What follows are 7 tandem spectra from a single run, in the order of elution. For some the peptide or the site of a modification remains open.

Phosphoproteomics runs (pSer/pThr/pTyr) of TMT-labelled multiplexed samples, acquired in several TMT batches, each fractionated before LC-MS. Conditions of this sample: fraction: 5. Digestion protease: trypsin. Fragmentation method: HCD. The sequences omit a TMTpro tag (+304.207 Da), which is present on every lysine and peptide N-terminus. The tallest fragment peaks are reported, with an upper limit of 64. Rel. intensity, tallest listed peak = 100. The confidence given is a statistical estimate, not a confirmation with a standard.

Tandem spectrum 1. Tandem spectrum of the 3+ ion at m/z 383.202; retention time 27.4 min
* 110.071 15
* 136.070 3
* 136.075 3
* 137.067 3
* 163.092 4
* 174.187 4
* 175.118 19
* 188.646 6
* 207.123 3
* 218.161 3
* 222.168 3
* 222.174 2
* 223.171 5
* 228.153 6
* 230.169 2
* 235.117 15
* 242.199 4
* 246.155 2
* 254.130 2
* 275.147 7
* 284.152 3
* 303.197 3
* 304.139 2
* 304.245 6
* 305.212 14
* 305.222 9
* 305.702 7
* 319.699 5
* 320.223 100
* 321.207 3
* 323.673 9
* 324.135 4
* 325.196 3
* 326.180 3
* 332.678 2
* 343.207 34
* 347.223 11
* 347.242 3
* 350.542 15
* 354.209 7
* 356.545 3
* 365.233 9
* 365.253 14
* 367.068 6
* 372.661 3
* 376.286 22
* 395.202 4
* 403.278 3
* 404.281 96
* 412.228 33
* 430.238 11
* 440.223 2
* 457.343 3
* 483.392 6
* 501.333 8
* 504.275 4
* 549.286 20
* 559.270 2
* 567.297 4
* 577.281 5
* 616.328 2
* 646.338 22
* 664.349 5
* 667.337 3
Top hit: VPHS(ph)PAR (99%)
Molecular formula: C41[13C]7H80N13[15N]2O15P | Calculated monoisotopic mass: 1146.5871 Da | Bonds covered: 6 of 6 | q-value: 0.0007 | Order taken from the database: none
Peaks accounted for: 110.07 = imm. H, 175.12 = y1, 207.12 = internal PH-CO, 235.12 = internal PH, 246.16 = y2, 275.15 = y5-H3PO4^2, 305.21 = whole tag, 319.70 = b3^2, 323.67 = y6-H3PO4^2, 324.14 = y5^2, 325.20 = y3-H2O, 326.18 = y3-NH3, 343.21 = y3, 350.54 = prec-H3PO4^3, 354.21 = b4-H3PO4^2, 372.66 = y6^2, 376.29 = a1, 404.28 = b1, 412.23 = y4-H3PO4, 501.33 = b2, 549.29 = y5-H3PO4, 646.34 = y6-H3PO4

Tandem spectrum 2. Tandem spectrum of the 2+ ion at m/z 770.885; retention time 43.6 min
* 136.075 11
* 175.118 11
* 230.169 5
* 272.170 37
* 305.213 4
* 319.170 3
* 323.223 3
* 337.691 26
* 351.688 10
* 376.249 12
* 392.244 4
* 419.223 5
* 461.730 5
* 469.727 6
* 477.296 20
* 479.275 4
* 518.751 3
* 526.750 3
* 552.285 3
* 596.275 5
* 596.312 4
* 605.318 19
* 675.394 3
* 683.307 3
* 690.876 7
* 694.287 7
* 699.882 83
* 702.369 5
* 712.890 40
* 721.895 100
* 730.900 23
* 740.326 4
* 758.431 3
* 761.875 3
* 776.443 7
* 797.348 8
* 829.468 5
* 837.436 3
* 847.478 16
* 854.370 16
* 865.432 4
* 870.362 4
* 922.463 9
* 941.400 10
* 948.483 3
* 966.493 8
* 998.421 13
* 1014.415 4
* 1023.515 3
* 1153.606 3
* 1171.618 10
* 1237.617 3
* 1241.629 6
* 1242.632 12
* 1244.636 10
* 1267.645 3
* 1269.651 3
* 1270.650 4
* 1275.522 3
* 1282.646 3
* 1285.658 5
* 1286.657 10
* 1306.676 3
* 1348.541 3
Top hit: ATPTTAPGTS(ph)PR (95%)
Molecular formula: C56[13C]7H107N16[15N]2O24P | Calculated monoisotopic mass: 1539.7619 Da | Bonds covered: 7 of 11 | Order taken from the database: P3-T4, P7-S10
Peaks accounted for: 175.12 = y1, 272.17 = y2, 305.21 = whole tag, 376.25 = b1, 477.30 = b2, 596.31 = y6-H3PO4, 675.39 = b4, 694.29 = y6, 721.90 = prec-H3PO4^2, 758.43 = b5-H2O, 761.88 = prec-H2O^2, 776.44 = b5, 829.47 = b6-H2O, 847.48 = b6, 966.49 = y10-H3PO4, 1171.62 = b10-H3PO4

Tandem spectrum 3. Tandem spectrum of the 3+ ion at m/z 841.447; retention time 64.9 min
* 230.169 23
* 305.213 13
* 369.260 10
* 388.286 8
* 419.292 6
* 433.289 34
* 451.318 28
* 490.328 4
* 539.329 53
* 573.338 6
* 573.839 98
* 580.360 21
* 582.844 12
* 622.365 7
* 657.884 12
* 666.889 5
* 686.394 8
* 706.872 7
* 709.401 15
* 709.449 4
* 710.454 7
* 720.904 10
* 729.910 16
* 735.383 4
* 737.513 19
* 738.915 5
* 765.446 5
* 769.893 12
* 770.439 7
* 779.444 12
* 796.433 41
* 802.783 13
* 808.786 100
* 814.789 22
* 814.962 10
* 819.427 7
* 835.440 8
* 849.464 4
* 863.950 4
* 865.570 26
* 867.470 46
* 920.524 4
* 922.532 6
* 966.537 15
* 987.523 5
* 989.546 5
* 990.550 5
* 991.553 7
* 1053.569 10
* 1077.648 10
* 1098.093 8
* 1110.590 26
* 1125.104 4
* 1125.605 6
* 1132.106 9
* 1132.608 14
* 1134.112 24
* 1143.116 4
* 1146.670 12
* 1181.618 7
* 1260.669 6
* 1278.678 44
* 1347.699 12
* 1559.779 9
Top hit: KQPDS(ph)PAGSVASEEK (99%)
Molecular formula: C87[13C]21H180N21[15N]6O38P | Calculated monoisotopic mass: 2521.3247 Da | Bonds covered: 13 of 14 | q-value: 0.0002 | Order taken from the database: P3-D4
Peaks accounted for: 305.21 = whole tag, 369.26 = b1^2, 433.29 = b2^2, 451.32 = y1, 539.33 = b4^2, 573.84 = b5-H3PO4^2, 580.36 = y2, 622.37 = b6-H3PO4^2, 657.88 = b7-H3PO4^2, 686.39 = b8-H3PO4^2, 706.87 = b7^2, 709.40 = y3, 729.91 = b9-H3PO4^2, 735.38 = b8^2, 737.51 = b1, 769.89 = b9-H2O^2, 779.44 = b10-H3PO4^2, 796.43 = y4, 808.79 = prec-H3PO4^3, 814.96 = b11-H3PO4^2, 819.43 = b10-H2O^2, 835.44 = prec-H2O^3, 849.46 = y5-H2O, 863.95 = b11^2, 865.57 = b2, 867.47 = y5, 966.54 = y6, 987.52 = b14-H3PO4^2, 1053.57 = y7, 1077.65 = b4, 1110.59 = y8, 1146.67 = b5-H3PO4, 1181.62 = y9, 1260.67 = y10-H2O, 1278.68 = y10, 1347.70 = y11-H3PO4, 1559.78 = y13-H3PO4

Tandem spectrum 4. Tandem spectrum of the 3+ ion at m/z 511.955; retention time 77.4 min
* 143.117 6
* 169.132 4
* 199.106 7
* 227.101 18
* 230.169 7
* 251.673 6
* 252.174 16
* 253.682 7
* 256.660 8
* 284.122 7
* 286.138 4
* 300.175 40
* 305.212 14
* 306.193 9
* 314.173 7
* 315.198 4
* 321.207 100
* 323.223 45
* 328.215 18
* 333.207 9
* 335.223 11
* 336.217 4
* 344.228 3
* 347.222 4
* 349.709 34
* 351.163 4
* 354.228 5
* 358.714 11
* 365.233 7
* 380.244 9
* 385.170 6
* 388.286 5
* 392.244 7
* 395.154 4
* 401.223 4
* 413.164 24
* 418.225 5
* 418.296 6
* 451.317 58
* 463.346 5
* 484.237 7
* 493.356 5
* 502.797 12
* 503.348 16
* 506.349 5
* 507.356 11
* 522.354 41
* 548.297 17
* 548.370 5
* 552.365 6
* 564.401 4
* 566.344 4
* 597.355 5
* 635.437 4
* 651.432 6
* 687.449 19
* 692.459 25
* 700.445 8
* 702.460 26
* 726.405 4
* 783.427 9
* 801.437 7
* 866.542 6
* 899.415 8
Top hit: SSS(ph)PVGLAK (75%); SS(ph)SPVGLAK (20%)
Localization is not certain.
Peaks accounted for for the first candidate: 305.21 = whole tag, 392.24 = b1, 451.32 = y1, 522.35 = y2, 548.30 = b3-H3PO4, 635.44 = y3, 692.46 = y4, 801.44 = b6-H3PO4, 899.42 = b6

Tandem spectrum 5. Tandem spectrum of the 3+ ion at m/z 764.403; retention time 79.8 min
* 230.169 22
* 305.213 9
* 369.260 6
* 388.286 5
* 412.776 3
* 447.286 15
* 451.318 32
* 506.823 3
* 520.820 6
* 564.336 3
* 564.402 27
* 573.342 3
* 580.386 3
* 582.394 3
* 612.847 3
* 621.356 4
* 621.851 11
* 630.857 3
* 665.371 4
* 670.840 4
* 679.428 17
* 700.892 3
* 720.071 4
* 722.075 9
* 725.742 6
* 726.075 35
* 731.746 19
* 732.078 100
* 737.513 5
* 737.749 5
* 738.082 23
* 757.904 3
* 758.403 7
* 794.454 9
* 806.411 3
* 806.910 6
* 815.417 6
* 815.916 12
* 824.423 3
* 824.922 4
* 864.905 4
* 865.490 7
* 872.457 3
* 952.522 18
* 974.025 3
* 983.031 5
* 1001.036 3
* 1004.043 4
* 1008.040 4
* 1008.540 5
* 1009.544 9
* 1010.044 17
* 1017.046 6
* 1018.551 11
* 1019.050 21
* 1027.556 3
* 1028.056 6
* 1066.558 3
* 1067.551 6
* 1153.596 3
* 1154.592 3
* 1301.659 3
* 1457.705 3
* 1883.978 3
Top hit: KSS(ph)FSNSADDIK (90%); KS(ph)SFSNSADDIK (5%)
Localization is not certain.
Molecular formula: C78[13C]21H163N18[15N]6O34P | Calculated monoisotopic mass: 2290.2028 Da | Bonds covered: 10 of 11 | Order taken from the database: S3-F4
Peaks accounted for for the first candidate: 305.21 = whole tag, 369.26 = b1^2, 412.78 = b2^2, 447.29 = b3-H3PO4^2, 451.32 = y1, 520.82 = b4-H3PO4^2, 564.34 = b5-H3PO4^2, 564.40 = y2, 621.36 = b6-H3PO4^2, 679.43 = y3, 731.75 = prec-H3PO4^3, 737.51 = b1, 757.90 = b9-H3PO4^2, 758.40 = prec-H2O^3, 794.45 = y4, 815.42 = b10-H3PO4^2, 865.49 = y5, 952.52 = y6, 1066.56 = y7, 1153.60 = y8, 1154.59 = y8 13C

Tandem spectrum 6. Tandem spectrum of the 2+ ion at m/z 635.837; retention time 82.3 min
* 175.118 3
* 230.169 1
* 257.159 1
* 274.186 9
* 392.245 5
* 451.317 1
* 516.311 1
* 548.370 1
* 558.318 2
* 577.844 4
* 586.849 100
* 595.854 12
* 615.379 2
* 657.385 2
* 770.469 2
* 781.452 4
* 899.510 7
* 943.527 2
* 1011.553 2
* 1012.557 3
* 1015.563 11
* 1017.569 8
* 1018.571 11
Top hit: SPS(ph)VLEVR (90%); S(ph)PSVLEVR (5%)
Localization is not certain.
Molecular formula: C46[13C]7H93N12[15N]2O19P | Calculated monoisotopic mass: 1269.6655 Da | Bonds covered: 5 of 7 | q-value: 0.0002 | Order taken from the database: P2-S3, L5-E6
Peaks accounted for for the first candidate: 175.12 = y1, 257.16 = y2-NH3, 274.19 = y2, 392.25 = b1, 516.31 = y4, 558.32 = b3-H3PO4, 586.85 = prec-H3PO4^2, 615.38 = y5, 657.39 = b4-H3PO4, 770.47 = b5-H3PO4, 781.45 = y7-H3PO4, 899.51 = b6-H3PO4

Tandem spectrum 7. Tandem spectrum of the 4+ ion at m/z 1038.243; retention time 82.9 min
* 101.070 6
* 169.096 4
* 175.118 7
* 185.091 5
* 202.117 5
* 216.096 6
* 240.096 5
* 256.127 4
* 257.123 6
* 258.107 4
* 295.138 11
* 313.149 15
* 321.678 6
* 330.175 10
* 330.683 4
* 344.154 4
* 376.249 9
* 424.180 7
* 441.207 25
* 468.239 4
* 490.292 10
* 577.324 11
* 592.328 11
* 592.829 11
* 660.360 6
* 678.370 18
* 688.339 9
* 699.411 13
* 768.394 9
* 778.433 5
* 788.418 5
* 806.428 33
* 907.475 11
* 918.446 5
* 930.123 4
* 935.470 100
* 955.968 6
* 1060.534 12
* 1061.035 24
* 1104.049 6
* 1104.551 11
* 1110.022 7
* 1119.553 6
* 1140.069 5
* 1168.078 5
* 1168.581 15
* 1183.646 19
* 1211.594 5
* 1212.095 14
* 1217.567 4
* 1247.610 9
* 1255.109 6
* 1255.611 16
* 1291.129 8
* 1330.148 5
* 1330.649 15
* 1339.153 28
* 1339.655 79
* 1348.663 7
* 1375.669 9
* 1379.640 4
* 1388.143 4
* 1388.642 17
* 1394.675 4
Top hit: ANSTQEPSQQPASSGASPLSASEGPES(ph)PGSSRPSVAGLR (85%)
Molecular formula: C161[13C]7H275N50[15N]2O68P | Calculated monoisotopic mass: 4148.9572 Da | Bonds covered: 12 of 38 | Order taken from the database: P7-S8, P11-S27, P28-R32, P33-L38
Peaks accounted for: 101.07 = imm. Q, 169.10 = internal PA, 175.12 = y1, 185.09 = internal PS, 216.10 = internal SQ, 240.10 = internal QE-H2O, 256.13 = internal PAS, 257.12 = internal QQ, 258.11 = internal QE, 295.14 = internal PSQ-H2O, 313.15 = internal PSQ, 344.15 = internal SQQ, 376.25 = b1, 441.21 = internal PSQQ, 490.29 = b2, 577.32 = b3, 592.33 = y12^2, 592.83 = y12^2 13C, 660.36 = b4-H2O, 678.37 = b4, 699.41 = y7, 768.39 = y16-H3PO4^2, 778.43 = a5, 788.42 = b5-H2O, 806.43 = b5, 907.48 = a6, 918.45 = b6-NH3, 935.47 = b6, 1060.53 = y22-H3PO4^2, 1061.04 = y22-H3PO4^2 13C, 1104.05 = y23-H3PO4^2, 1104.55 = y23-H3PO4^2 13C, 1119.55 = b8, 1168.08 = y25-H3PO4^2, 1183.65 = y12, 1211.59 = y26-H3PO4^2, 1247.61 = b9, 1255.11 = y27-H3PO4^2, 1255.61 = y27-H3PO4^2 13C, 1339.15 = y29-H3PO4^2, 1339.66 = y29-H3PO4^2 13C, 1375.67 = b10, 1379.64 = y29-NH3^2, 1388.14 = y29^2